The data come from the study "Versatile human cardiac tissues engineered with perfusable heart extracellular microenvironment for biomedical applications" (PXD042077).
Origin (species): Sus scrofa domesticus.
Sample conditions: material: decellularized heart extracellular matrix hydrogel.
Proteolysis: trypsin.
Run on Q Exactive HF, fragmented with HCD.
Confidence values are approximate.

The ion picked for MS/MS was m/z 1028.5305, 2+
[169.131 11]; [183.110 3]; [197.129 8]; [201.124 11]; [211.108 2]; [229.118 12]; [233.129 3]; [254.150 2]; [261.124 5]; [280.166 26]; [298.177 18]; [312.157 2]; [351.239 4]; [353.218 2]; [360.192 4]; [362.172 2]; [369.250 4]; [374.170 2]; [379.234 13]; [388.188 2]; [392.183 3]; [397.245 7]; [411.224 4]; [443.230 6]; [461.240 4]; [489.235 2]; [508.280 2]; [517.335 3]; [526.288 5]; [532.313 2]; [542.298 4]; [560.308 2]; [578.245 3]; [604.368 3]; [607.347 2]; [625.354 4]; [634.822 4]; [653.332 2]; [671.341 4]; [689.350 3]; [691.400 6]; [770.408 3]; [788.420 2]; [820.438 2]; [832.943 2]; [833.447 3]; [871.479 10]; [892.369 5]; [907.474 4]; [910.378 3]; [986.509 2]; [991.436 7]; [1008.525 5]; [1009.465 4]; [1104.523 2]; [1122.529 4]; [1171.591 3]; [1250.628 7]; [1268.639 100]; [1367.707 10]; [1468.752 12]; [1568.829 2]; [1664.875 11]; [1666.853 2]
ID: EVYPVTVPYTSESSGTVLK
Confidence: 0.99
Runners-up: nothing close
Formula: C93H146N20O32
Precursor error: +2.5 ppm
Fragment matches: 197.129 PV internal; 201.124 a2; 211.108 b2-18; 229.118 b2; 233.129 YP-28 internal; 261.124 YP internal; 280.166 PVT-18 internal; 298.177 PVT internal; 360.192 VYP internal; 362.172 PYT internal; 374.170 b3-18; 392.183 b3; 397.245 PVTV internal; 461.240 a4; 489.235 b4; 517.335 y5; 578.245 PYTSE internal; 604.368 y6; 634.822 y12^2+; 671.341 b6-18; 689.350 b6; 691.400 y7; 770.408 b7-18; 788.420 b7; 820.438 y8; 832.943 y16^2+; 833.447 y16^2+ 13C; 907.474 y9; 1008.525 y10; 1171.591 y11; 1250.628 y12-18; 1268.639 y12; 1367.707 y13; 1468.752 y14; 1664.875 y16